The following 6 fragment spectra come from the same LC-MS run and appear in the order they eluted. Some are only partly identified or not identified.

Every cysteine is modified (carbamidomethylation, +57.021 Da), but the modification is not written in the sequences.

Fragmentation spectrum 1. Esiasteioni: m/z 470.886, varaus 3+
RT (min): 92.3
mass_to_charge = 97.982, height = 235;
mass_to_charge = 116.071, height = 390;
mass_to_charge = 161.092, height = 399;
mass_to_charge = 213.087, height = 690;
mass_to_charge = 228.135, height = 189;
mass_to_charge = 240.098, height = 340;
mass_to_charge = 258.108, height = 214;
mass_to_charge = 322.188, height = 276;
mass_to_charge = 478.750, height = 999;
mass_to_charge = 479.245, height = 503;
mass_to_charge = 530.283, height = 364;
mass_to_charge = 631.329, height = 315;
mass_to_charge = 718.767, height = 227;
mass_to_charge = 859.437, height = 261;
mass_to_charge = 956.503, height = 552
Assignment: TS[Phospho]SVPDLTAHFR
How sure: uncertain
Close rivals: T[Phospho]SSVPDLTAHFR (outside chance); TSS[Phospho]VPDLTAHFR (outside chance)
These differ only in where the modification sits.
Precursor neutral mass: 1409.636 Da
Assignments for the first candidate:
mass_to_charge = 97.982, height = 235, assignment = ?;
mass_to_charge = 116.071, height = 390, assignment = ?;
mass_to_charge = 161.092, height = 399, assignment = ?;
mass_to_charge = 213.087, height = 690, assignment = internal-PD;
mass_to_charge = 228.135, height = 189, assignment = ?;
mass_to_charge = 240.098, height = 340, assignment = ?;
mass_to_charge = 258.108, height = 214, assignment = b3-H3PO4;
mass_to_charge = 322.188, height = 276, assignment = y2;
mass_to_charge = 478.750, height = 999, assignment = y8^2;
mass_to_charge = 479.245, height = 503, assignment = ?;
mass_to_charge = 530.283, height = 364, assignment = y4;
mass_to_charge = 631.329, height = 315, assignment = y5;
mass_to_charge = 718.767, height = 227, assignment = ?;
mass_to_charge = 859.437, height = 261, assignment = y7;
mass_to_charge = 956.503, height = 552, assignment = y8

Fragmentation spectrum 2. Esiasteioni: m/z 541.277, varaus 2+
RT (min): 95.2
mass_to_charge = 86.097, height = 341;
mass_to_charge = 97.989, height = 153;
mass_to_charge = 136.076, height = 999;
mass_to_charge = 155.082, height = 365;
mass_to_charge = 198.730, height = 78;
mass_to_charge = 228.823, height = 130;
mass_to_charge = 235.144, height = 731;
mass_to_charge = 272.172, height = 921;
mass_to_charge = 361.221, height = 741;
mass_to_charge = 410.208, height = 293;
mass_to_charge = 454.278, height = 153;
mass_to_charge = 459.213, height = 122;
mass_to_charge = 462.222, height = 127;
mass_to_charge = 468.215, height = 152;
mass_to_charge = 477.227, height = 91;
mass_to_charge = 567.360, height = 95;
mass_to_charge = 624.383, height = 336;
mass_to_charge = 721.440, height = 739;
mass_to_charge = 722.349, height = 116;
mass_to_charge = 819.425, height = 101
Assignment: VYPGLLS[Phospho]PR
How sure: secure
Precursor neutral mass: 1080.539 Da
Assignments:
mass_to_charge = 86.097, height = 341, assignment = Imm-L/I;
mass_to_charge = 97.989, height = 153, assignment = ?;
mass_to_charge = 136.076, height = 999, assignment = Imm-Y;
mass_to_charge = 155.082, height = 365, assignment = internal-PG;
mass_to_charge = 198.730, height = 78, assignment = ?;
mass_to_charge = 228.823, height = 130, assignment = ?;
mass_to_charge = 235.144, height = 731, assignment = a2;
mass_to_charge = 272.172, height = 921, assignment = y2;
mass_to_charge = 361.221, height = 741, assignment = y7-H3PO4^2;
mass_to_charge = 410.208, height = 293, assignment = y7^2;
mass_to_charge = 454.278, height = 153, assignment = y4-H3PO4;
mass_to_charge = 459.213, height = 122, assignment = ?;
mass_to_charge = 462.222, height = 127, assignment = ?;
mass_to_charge = 468.215, height = 152, assignment = ?;
mass_to_charge = 477.227, height = 91, assignment = ?;
mass_to_charge = 567.360, height = 95, assignment = y5-H3PO4;
mass_to_charge = 624.383, height = 336, assignment = y6-H3PO4;
mass_to_charge = 721.440, height = 739, assignment = y7-H3PO4;
mass_to_charge = 722.349, height = 116, assignment = y6;
mass_to_charge = 819.425, height = 101, assignment = y7

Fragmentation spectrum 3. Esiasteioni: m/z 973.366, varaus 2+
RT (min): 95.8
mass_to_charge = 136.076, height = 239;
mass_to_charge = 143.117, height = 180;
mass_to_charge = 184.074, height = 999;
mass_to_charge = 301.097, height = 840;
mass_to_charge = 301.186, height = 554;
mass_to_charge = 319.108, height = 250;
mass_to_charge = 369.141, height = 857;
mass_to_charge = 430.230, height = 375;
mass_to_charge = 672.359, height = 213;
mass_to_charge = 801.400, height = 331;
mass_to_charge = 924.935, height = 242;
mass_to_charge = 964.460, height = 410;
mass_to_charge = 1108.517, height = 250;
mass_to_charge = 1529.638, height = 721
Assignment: ASCMS[Phospho]DSYYEIEEGPK
How sure: uncertain
Close rivals: ASCMSDS[Phospho]YYEIEEGPK (outside chance)
These differ only in where the modification sits.
Precursor neutral mass: 1944.717 Da
Assignments for the first candidate:
mass_to_charge = 136.076, height = 239, assignment = Imm-Y;
mass_to_charge = 143.117, height = 180, assignment = ?;
mass_to_charge = 184.074, height = 999, assignment = ?;
mass_to_charge = 301.097, height = 840, assignment = b3-H2O;
mass_to_charge = 301.186, height = 554, assignment = y3;
mass_to_charge = 319.108, height = 250, assignment = b3;
mass_to_charge = 369.141, height = 857, assignment = ?;
mass_to_charge = 430.230, height = 375, assignment = y4;
mass_to_charge = 672.359, height = 213, assignment = y6;
mass_to_charge = 801.400, height = 331, assignment = y7;
mass_to_charge = 924.935, height = 242, assignment = ?;
mass_to_charge = 964.460, height = 410, assignment = y8;
mass_to_charge = 1108.517, height = 250, assignment = ?;
mass_to_charge = 1529.638, height = 721, assignment = y13-H3PO4

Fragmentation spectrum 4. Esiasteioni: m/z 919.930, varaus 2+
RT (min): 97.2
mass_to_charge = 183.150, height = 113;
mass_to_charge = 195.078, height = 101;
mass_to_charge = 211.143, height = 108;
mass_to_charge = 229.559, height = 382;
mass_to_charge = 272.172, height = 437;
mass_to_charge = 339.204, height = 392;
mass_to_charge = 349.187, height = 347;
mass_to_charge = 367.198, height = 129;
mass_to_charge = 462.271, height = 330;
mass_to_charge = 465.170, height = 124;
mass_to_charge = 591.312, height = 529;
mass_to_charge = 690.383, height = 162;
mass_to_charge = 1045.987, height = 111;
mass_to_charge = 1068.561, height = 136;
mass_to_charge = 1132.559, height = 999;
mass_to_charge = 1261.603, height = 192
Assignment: SS[Phospho]PLLEPSEEPVM[Oxidation]LSK
How sure: favoured
Close rivals: S[Phospho]SPLLEPSEEPVM[Oxidation]LSK (outside chance)
These differ only in where the modification sits.
Precursor neutral mass: 1837.845 Da
Assignments for the first candidate:
mass_to_charge = 183.150, height = 113, assignment = ?;
mass_to_charge = 195.078, height = 101, assignment = ?;
mass_to_charge = 211.143, height = 108, assignment = ?;
mass_to_charge = 229.559, height = 382, assignment = ?;
mass_to_charge = 272.172, height = 437, assignment = ?;
mass_to_charge = 339.204, height = 392, assignment = ?;
mass_to_charge = 349.187, height = 347, assignment = ?;
mass_to_charge = 367.198, height = 129, assignment = b4-H3PO4;
mass_to_charge = 462.271, height = 330, assignment = ?;
mass_to_charge = 465.170, height = 124, assignment = b4;
mass_to_charge = 591.312, height = 529, assignment = ?;
mass_to_charge = 690.383, height = 162, assignment = y6;
mass_to_charge = 1045.987, height = 111, assignment = ?;
mass_to_charge = 1068.561, height = 136, assignment = y10-CH4SO;
mass_to_charge = 1132.559, height = 999, assignment = y10;
mass_to_charge = 1261.603, height = 192, assignment = y11

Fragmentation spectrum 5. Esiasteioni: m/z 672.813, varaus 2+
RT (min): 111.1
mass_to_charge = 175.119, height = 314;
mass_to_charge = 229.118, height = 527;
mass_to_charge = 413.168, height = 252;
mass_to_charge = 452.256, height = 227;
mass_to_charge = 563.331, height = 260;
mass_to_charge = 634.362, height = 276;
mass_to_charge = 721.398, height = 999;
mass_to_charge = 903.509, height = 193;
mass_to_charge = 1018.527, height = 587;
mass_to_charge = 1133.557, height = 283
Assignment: IDDS[Phospho]LSAFQLR
How sure: secure
Precursor neutral mass: 1343.611 Da
Assignments:
mass_to_charge = 175.119, height = 314, assignment = y1;
mass_to_charge = 229.118, height = 527, assignment = b2;
mass_to_charge = 413.168, height = 252, assignment = b4-H3PO4;
mass_to_charge = 452.256, height = 227, assignment = y8-H3PO4^2;
mass_to_charge = 563.331, height = 260, assignment = y4;
mass_to_charge = 634.362, height = 276, assignment = y5;
mass_to_charge = 721.398, height = 999, assignment = y6;
mass_to_charge = 903.509, height = 193, assignment = y8-H3PO4;
mass_to_charge = 1018.527, height = 587, assignment = y9-H3PO4;
mass_to_charge = 1133.557, height = 283, assignment = y10-H3PO4

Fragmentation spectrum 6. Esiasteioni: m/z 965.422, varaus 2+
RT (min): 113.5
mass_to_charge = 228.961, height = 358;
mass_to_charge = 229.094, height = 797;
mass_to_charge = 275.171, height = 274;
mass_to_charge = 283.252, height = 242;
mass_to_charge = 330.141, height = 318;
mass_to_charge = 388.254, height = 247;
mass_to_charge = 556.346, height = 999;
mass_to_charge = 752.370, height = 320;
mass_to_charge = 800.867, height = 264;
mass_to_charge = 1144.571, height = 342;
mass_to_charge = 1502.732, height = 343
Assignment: NNTPFNAS[Phospho]DDAFPALGAK
How sure: probable
Precursor neutral mass: 1928.829 Da
Assignments:
mass_to_charge = 228.961, height = 358, assignment = ?;
mass_to_charge = 229.094, height = 797, assignment = b2;
mass_to_charge = 275.171, height = 274, assignment = y3;
mass_to_charge = 283.252, height = 242, assignment = ?;
mass_to_charge = 330.141, height = 318, assignment = b3;
mass_to_charge = 388.254, height = 247, assignment = y4;
mass_to_charge = 556.346, height = 999, assignment = y6;
mass_to_charge = 752.370, height = 320, assignment = ?;
mass_to_charge = 800.867, height = 264, assignment = ?;
mass_to_charge = 1144.571, height = 342, assignment = y12-H3PO4;
mass_to_charge = 1502.732, height = 343, assignment = y15-H3PO4

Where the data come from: The biological source of the sample is Caenorhabditis elegans. The study asks how C. elegans encodes a learned salt concentration, and seeks neuronal targets of the kinase PKC-1. Neuron-specific proteins were biotinylated by pan-neuronal TurboID and enriched with streptavidin. Total and phosphopeptide profiles were then compared between pkc-1 loss-of-function mutants and worms expressing gain-of-function pkc-1 pan-neuronally, in triplicate. Protease for the digest: trypsin. Instrument used: Q Exactive HF. Fragmentation used: HCD.